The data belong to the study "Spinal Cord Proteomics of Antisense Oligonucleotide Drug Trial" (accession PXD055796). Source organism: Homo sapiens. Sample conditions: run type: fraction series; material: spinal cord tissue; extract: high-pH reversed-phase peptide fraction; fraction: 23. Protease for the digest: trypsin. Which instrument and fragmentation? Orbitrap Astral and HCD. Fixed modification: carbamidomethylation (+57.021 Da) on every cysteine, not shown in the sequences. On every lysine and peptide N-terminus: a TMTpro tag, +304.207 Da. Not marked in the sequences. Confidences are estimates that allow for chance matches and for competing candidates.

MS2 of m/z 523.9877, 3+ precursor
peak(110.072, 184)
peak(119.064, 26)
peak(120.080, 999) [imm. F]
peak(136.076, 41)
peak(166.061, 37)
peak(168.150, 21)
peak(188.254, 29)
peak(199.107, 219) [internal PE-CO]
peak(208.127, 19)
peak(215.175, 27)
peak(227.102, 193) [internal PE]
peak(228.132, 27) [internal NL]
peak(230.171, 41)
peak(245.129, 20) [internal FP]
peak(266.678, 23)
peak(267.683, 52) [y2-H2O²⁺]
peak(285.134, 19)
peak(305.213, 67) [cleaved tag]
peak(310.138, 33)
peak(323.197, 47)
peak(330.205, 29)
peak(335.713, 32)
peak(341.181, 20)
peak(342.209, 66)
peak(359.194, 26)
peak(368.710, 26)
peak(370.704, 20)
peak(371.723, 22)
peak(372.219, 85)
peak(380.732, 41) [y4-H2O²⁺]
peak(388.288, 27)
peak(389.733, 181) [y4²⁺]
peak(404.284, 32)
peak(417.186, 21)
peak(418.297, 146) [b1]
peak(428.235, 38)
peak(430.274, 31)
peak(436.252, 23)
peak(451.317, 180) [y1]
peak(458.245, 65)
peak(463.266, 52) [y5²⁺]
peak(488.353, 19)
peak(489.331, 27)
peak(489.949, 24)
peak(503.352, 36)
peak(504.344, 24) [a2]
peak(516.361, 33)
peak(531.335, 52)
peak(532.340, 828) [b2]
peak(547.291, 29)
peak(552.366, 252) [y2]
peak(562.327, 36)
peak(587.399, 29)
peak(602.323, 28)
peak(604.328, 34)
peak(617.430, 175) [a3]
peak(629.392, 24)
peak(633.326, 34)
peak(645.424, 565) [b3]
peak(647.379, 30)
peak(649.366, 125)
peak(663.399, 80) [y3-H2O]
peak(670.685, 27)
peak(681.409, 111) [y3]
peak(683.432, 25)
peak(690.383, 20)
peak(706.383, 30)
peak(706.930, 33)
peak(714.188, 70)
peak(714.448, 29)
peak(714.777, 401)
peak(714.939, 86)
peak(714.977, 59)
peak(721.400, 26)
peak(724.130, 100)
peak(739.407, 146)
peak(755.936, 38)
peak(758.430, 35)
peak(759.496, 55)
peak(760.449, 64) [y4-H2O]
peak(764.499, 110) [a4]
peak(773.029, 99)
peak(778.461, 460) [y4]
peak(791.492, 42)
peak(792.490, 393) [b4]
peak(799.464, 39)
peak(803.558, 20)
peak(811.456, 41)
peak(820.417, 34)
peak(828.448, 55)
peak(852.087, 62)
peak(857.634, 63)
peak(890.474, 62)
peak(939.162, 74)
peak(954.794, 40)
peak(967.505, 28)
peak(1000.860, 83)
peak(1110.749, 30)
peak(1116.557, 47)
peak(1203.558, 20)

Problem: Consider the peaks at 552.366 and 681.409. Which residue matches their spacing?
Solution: The spacing of 129.043 matches glutamate (E), whose residue mass is 129.043.

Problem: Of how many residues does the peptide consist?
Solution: The peptide has 8 residues.

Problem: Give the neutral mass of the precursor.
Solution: It comes to 1568.941 Da, via (m/z − 1.00728) × 3.

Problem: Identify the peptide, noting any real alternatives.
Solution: INLFPETK
Confidence: confident
Also possible: none in contention

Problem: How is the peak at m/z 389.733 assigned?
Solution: Assignment for m/z 389.733: y4²⁺, i.e. the last 4 residues (PETK), charge 2+.

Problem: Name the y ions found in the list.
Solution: y1, y2, y3, y4 and y5.

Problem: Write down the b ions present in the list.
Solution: b1, b2, b3 and b4.

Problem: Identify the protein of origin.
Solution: AP-2 complex subunit alpha-1 (AP2A1, O95782), residues 549 to 556.